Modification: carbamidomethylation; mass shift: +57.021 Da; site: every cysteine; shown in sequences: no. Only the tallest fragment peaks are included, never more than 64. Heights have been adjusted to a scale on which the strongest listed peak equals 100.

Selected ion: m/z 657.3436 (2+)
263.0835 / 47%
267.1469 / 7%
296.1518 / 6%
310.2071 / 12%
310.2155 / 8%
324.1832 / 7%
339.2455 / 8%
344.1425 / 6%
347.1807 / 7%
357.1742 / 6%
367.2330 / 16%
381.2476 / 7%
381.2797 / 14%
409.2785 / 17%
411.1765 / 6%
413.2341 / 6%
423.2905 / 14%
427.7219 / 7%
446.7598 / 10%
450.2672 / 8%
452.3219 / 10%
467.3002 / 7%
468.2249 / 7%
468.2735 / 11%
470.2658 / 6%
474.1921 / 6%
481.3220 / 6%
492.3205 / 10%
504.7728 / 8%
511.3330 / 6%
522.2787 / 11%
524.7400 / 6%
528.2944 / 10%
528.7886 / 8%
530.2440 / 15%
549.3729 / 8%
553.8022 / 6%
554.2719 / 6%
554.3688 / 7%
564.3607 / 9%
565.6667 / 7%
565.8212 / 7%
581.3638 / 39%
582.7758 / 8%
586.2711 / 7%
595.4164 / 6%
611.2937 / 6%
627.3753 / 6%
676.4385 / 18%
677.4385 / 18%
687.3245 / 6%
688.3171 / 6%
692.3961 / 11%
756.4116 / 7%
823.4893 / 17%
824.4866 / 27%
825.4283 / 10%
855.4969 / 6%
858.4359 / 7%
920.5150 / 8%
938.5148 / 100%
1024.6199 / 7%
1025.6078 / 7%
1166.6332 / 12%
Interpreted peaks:
263.0835 y2
310.2155 b3
409.2785 b4
581.3638 b6
823.4893 b8
938.5148 b9
1166.6332 b11
676.4385 b7-18
920.5150 b9-18
344.1425 DLD internal
367.2330 PVVA internal
Putative peptide: LPVVATLEDLDE 0.99
Calculated mass: 1312.6762 Da; Mass error: -2.7 ppm; Matched intensity: 39%; Species: Caulobacter vibrioides; Measured neutral mass: 1312.673 Da

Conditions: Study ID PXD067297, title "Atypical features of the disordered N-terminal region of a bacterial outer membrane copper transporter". Taxonomy: Caulobacter vibrioides NA1000. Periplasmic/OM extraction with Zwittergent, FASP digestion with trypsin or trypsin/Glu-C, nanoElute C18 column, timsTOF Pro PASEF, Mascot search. The sample: strain: NA1000; medium: PYE. Protein cleavage by trypsin. Measured on timsTOF Pro.